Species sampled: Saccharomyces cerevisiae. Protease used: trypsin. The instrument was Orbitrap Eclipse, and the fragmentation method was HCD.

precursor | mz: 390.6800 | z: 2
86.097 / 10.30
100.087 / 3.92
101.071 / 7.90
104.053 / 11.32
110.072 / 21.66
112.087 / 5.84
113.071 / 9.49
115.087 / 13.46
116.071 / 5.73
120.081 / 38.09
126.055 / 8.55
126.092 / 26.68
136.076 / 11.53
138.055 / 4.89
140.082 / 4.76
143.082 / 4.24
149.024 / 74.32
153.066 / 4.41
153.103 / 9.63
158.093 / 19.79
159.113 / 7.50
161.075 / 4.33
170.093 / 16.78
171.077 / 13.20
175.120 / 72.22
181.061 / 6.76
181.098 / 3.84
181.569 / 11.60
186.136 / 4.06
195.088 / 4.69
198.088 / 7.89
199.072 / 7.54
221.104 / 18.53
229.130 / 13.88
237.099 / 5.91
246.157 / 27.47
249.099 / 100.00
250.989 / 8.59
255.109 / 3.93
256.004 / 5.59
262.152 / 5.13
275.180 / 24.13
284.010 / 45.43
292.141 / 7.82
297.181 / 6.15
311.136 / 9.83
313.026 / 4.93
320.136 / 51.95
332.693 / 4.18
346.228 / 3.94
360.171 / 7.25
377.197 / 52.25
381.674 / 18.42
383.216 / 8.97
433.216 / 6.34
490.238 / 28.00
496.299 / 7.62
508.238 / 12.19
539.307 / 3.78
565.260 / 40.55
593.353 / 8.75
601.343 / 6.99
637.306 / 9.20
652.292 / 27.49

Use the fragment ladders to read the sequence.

The 2+ precursor at m/z 390.6800 corresponds to a neutral mass of 779.345 Da.

Series: y; read from: C-terminus; start: water plus a proton (19.018):
y1 175.120: +156.102 = R
y2 246.157: +71.037 = A
y3 377.197: +131.040 = M
y4 508.238: +131.041 = M
y5 565.260: +57.022 = G
y6 652.292: +87.032 = S
Spacing between the final y ion and MH+: 128.06 = Q

Match = QSGMMAR, mass (calc.) = 779.342 Da.

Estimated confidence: firm
Peak labels:
175.120,y1
377.197,y3
565.260,y5
652.292,y6
246.157,y2
158.093,y1-NH3
381.674,parent-H2O²⁺
229.130,y2-NH3
508.238,y4
104.053,immonium M
101.071,a1
198.088,b2-H2O
199.072,b2-NH3
360.171,y3-NH3
112.087,immonium R-NH3
255.109,b3-H2O